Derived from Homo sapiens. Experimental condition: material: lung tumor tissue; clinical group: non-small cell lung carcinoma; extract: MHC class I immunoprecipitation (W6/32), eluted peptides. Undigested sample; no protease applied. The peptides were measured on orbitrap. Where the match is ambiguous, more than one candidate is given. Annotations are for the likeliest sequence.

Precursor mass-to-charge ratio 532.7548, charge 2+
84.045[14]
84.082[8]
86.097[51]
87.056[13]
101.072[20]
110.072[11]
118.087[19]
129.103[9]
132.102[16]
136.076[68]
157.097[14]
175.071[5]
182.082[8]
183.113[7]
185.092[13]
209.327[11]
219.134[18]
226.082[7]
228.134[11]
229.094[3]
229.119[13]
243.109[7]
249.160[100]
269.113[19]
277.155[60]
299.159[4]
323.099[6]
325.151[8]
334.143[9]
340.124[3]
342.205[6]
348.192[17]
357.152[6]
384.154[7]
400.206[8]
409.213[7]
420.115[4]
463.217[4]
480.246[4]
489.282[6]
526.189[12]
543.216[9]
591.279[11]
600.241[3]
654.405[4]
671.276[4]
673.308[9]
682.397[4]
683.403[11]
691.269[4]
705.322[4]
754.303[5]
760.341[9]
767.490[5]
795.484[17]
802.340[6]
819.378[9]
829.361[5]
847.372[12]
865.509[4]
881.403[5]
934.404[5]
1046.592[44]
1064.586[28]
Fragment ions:
118.087	y(1)
277.155	b(2)
348.192	b(3)
463.217	b(4)
591.279	b(5)
705.322	b(6)
228.134	y(2)-H2O
229.119	y(2)-NH3
802.340	b(7)-NH3
249.160	a(2)
229.094	int(NN)
243.109	int(QN)
357.152	int(QNN)
84.045	imm Q-NH3
86.097	imm L/I
87.056	imm N
101.072	imm Q
136.076	imm Y
Proposed sequence: YLADQNNQV - confident, 99%
Modified residues: none; Error: +1.5 ppm; Bond coverage: 6 of 8; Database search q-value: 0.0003; Protein: Serine/threonine-protein phosphatase 4 regulatory subunit 1 (PPP4R1, Q8TF05); Location: 139-147; Species: Homo sapiens; Neutral mass: 1063.495 Da